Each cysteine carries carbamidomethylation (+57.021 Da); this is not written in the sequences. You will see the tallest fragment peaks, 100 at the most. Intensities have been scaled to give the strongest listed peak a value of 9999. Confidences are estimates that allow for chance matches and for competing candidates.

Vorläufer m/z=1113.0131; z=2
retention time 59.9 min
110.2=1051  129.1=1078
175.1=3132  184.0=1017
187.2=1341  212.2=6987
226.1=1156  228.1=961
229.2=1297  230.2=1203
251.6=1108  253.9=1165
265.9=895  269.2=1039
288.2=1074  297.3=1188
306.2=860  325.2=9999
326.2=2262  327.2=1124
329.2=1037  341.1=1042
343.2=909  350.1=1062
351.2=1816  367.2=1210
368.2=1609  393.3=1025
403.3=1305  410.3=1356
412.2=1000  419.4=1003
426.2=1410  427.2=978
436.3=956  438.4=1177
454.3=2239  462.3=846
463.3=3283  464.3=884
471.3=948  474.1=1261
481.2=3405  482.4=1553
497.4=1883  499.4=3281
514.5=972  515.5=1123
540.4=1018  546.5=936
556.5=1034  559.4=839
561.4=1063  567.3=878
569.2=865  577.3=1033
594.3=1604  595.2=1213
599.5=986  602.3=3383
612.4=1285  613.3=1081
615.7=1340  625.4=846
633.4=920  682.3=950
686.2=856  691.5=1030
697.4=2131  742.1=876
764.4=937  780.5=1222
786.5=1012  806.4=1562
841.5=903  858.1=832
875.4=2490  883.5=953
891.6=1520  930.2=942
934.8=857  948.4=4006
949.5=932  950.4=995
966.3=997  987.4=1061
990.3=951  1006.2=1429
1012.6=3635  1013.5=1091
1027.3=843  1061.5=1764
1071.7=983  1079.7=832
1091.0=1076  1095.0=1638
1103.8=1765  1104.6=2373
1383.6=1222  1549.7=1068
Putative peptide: SSPNLLPSCEQPAFSM[Oxidation]TGSAK (prob. 0.90)
Modifications: oxidation on M16 | Calculated monoisotopic mass: 2224.0140 Da | Share of listed intensity explained: 19% | Bonds covered: 6 of 20 | Measured neutral mass: 2224.012 Da
Assigned peaks:
175.1: b(2)
288.2: y(3)-NH3
368.2: b(4)-H2O
463.3: y(5)
464.3: y(5) iso1
471.3: a(5)
481.2: b(5)-H2O
499.4: b(5)
594.3: b(6)-H2O
612.4: b(6)
691.5: b(7)-H2O
697.4: y(7)
1012.6: y(10)
1013.5: y(10) iso1

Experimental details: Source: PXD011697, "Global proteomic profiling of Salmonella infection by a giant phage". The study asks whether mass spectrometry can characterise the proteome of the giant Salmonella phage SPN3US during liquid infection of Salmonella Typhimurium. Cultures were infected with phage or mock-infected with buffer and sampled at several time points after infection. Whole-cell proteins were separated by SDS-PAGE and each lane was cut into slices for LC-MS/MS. Sample conditions: organism: Salmonella enterica serovar Typhimurium; material: cells; medium: M9CA medium with glucose. Digested with trypsin. Run on Orbitrap Fusion Lumos. MS2 resolution: low (0.5 m/z tolerance).